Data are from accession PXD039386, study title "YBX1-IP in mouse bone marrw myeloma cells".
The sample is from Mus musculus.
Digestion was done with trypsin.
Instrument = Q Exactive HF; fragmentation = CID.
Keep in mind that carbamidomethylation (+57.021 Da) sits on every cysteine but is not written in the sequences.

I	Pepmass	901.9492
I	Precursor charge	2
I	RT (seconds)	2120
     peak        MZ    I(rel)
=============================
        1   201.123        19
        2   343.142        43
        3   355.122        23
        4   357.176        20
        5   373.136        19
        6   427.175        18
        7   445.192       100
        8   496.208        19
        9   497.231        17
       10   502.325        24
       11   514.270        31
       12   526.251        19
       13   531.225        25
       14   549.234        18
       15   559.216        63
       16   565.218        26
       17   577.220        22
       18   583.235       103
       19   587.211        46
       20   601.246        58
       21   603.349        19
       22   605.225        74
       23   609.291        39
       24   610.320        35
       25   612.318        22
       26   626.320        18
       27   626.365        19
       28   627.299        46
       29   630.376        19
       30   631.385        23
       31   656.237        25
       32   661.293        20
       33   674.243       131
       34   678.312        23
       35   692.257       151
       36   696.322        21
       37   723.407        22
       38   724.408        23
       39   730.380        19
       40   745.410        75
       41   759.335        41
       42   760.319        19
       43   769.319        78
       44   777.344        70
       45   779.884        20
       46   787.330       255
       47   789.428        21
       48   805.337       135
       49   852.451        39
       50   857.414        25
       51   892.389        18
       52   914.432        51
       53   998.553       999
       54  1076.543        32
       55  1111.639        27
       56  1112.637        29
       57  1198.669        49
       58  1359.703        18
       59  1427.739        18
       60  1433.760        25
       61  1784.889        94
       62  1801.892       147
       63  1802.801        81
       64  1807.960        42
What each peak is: 502.325 -> y4 | 630.376 -> y5 | 745.410 -> y6 | 998.553 -> y9 | 1111.639 -> y10 | 1198.669 -> y11 | 730.380 -> y13^2 | 445.192 -> b4 | 605.225 -> b5 | 692.257 -> b6 | 805.337 -> b7 | 587.211 -> b5-H2O | 674.243 -> b6-H2O | 787.330 -> b7-H2O | 201.123 -> a2 | 777.344 -> a7 | 357.176 -> DQL internal | 610.320 -> PGVDQL internal | 1112.637 -> y10 13C
Match: DIDTCSIPGVDQLIEK (near certain)
Molecular formula: C76H127N19O29S
Mass error: +3.9 ppm
Bonds covered: 8 of 15
Protein match: Cingulin-like protein 1 (Cgnl1, Q6AW69)
Location: 345-360
Organism: Mus musculus
Precursor neutral mass: 1801.884 Da